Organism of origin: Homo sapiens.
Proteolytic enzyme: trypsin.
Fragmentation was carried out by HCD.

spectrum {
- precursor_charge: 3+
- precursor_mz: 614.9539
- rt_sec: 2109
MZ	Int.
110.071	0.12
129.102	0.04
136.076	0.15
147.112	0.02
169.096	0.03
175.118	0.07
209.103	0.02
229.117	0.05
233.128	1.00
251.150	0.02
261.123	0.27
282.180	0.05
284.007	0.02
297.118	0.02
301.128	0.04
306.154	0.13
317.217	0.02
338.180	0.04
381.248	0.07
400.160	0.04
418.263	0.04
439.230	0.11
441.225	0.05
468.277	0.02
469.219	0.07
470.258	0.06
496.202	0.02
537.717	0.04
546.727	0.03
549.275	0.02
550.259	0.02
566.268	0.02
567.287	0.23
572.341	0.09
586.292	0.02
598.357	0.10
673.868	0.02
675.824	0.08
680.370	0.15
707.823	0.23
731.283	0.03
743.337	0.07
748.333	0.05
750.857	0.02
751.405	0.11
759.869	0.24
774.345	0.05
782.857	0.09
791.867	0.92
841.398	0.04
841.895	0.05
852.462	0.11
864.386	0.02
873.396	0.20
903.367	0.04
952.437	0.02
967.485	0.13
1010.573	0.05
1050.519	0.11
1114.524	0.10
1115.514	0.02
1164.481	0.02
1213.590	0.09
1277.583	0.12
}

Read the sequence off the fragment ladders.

The precursor is at m/z 614.9539, its charge is 3+, and its neutral mass is 1841.840 Da.

y-ion series, C-terminus onward, starting at 19.018 (water plus a proton):
y1 175.118: +156.100 = R
y2 338.180: +163.062 = Y
y3 439.230: +101.050 = T
y4 567.287: +128.057 = Q
y5 680.370: +113.083 = L/I
y6 751.405: +71.035 = A
y7 852.462: +101.057 = T
y8 967.485: +115.023 = D
y9 1114.524: +147.039 = M(+15.99)
y10 1277.583: +163.059 = Y
What remains between the final y ion and the whole peptide (MH+)? 565.26 = an unread stretch

b ladder as read from the N-terminus, with a proton (1.007) as the base:
b2 261.123: +260.116 = maybe L/I + M(+15.99), or P + Y; order not shown
b(n) 566.268: +305.145 = an unread stretch

The steps fix [260.116 Da][305.145 Da]YM[Oxidation]DTALQTYR, where a mass stands for residues that they leave open. Leu and Ile weigh the same, so both are written L.

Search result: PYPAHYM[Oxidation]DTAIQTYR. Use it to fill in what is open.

PY weighs 260.116, for the gap of 260.116.
PAH weighs 305.149, for the gap of 305.145.
The whole peptide comes to 1841.841 Da, against 1841.840 measured.

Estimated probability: 0.99
Fragment matches:
| m/z | ion |
|---|---|
| 110.071 | imm(H) |
| 136.076 | imm(Y) |
| 169.096 | PA internal |
| 175.118 | y1 |
| 209.103 | AH internal |
| 233.128 | a2 |
| 261.123 | b2 |
| 301.128 | HY internal |
| 306.154 | PAH internal |
| 338.180 | y2 |
| 439.230 | y3 |
| 469.219 | YPAH internal |
| 496.202 | b8²⁺ |
| 537.717 | b9-H2O²⁺ |
| 546.727 | b9²⁺ |
| 549.275 | y4-H2O |
| 550.259 | y4-NH3 |
| 566.268 | b5 |
| 567.287 | y4 |
| 675.824 | y11-CH4SO²⁺ |
| 680.370 | y5 |
| 707.823 | y11²⁺ |
| 731.283 | PAHYM[Oxidation]D internal |
| 743.337 | y12²⁺ |
| 751.405 | y6 |
| 759.869 | y13-CH4SO²⁺ |
| 782.857 | y13-H2O²⁺ |
| 791.867 | y13²⁺ |
| 841.398 | y14-CH4SO²⁺ |
| 841.895 | y14-CH4SO²⁺ 13C |
| 852.462 | y7 |
| 864.386 | y14-H2O²⁺ |
| 873.396 | y14²⁺ |
| 967.485 | y8 |
| 1050.519 | y9-CH4SO |
| 1114.524 | y9 |
| 1213.590 | y10-CH4SO |
| 1277.583 | y10 |